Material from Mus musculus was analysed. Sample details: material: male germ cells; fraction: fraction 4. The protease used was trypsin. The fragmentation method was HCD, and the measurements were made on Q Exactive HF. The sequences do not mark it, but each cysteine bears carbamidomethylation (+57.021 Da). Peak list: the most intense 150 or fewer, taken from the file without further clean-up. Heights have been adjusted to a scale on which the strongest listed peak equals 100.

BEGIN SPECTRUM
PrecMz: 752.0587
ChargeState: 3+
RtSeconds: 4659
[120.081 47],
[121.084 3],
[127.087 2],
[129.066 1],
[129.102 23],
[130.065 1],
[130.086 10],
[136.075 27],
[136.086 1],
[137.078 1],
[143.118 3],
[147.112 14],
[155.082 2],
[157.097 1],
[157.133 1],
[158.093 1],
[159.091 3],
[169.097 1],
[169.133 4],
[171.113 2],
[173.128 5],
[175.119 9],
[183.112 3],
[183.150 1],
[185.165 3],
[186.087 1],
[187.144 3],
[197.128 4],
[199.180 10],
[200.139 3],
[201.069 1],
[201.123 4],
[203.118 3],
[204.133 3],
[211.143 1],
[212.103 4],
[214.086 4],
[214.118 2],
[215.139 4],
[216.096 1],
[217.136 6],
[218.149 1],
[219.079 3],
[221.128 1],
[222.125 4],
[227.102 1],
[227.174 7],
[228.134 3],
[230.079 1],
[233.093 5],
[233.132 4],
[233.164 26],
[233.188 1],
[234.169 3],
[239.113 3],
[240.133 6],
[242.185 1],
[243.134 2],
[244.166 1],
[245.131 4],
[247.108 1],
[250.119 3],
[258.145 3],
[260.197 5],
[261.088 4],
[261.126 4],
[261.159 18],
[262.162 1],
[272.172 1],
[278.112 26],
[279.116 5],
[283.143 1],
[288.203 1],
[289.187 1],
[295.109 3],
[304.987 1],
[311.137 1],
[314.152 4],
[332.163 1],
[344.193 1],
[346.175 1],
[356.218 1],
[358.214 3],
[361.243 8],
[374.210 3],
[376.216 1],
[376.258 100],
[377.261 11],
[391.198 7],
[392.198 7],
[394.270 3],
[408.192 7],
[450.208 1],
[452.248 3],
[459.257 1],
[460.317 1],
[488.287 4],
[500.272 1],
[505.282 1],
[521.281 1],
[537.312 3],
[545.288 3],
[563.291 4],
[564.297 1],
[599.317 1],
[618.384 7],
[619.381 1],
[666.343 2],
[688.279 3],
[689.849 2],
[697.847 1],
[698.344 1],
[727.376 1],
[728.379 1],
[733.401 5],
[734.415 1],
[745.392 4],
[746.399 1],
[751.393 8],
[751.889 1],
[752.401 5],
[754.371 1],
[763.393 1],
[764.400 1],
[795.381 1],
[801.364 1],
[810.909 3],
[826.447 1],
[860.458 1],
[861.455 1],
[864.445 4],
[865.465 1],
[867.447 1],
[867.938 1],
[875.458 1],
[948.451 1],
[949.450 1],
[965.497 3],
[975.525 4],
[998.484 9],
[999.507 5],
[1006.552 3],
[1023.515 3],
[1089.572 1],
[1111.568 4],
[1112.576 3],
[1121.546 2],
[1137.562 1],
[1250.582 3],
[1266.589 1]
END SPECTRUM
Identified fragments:
120.081 imm F
121.084 imm F isotope
129.102 y1-H2O
130.086 y1-NH3
147.112 y1
233.164 a2
234.169 a2 isotope
240.133 internal GTV-H2O
242.185 y2-H2O
258.145 internal GTV
260.197 y2
261.159 b2
262.162 b2 isotope
344.193 b3-CH4SO
356.218 internal LLE
361.243 y3
374.210 internal M(ox)LL
408.192 b3
460.317 y4
500.272 internal LEKE
521.281 b4
618.384 y6
689.849 y12++
733.401 y7
754.371 y13++
810.909 y14++
864.445 y8
867.447 y15++
1121.546 y10
1250.582 y11
Possible peptides: {"LFM(ox)LLLEKEEQMDGTVTLK": "99%"}
Error: -4.2 ppm
Intensity explained: 31%
Cleavages seen: 15 of 18
Protein match: DNA damage-binding protein 1 (Ddb1, Q3U1J4)
Protein positions: 280-298
Organism: Mus musculus
Observed mass: 2253.154 Da
Stretches of unproven order: L1-F2, E10-Q11, G14-T15